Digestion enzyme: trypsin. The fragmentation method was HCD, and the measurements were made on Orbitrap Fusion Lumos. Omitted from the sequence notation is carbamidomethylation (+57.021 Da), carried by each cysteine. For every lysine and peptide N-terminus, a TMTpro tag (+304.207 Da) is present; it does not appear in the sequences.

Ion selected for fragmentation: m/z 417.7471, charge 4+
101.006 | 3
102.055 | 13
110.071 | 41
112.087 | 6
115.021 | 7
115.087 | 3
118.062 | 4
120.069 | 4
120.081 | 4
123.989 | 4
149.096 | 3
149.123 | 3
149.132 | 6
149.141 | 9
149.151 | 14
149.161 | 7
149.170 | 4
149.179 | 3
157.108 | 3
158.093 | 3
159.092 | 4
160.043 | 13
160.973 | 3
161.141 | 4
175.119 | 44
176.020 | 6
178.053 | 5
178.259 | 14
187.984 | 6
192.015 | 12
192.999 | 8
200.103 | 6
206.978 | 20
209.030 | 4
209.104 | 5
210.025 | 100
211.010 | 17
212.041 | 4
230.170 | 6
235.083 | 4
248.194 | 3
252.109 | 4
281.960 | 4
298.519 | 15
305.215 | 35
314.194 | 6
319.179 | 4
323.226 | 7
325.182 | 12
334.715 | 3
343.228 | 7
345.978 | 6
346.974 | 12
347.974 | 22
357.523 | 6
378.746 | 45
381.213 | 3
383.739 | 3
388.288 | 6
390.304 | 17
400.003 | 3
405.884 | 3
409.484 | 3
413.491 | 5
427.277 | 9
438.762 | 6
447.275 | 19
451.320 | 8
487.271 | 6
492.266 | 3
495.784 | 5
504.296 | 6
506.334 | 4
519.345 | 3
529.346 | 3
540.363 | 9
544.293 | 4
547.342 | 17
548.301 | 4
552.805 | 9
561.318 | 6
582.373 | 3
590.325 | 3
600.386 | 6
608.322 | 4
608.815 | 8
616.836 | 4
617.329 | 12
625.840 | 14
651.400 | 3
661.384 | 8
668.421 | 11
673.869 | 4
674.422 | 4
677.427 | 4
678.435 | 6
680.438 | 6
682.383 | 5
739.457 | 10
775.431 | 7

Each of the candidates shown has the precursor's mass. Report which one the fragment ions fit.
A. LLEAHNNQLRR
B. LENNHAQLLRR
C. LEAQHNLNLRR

The answer is B, LENNHAQLLRR.

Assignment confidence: 99%
Peaks accounted for:
378.746  y6++
175.119  y1+
110.071  imm. H
305.215  whole tag
447.275  y7++
547.342  b2+
390.304  a1+
298.519  y7+++
625.840  y10++
102.055  imm. E
617.329  y10-NH3++
668.421  y5-NH3+
739.457  y6-NH3+
427.277  y3-NH3+
540.363  y4-NH3+
552.805  y9-NH3++
661.384  b3+
775.431  b4+
343.228  y5++
314.194  y2-NH3+
112.087  imm. R-NH3
561.318  y9++
438.762  y7-NH3++
504.296  y8++
495.784  y8-NH3++
413.491  prec-NH3++++
616.836  y10-H2O++
519.345  a2+
158.093  y1-NH3+
334.715  y5-NH3++
492.266  b6++
157.108  y1-H2O+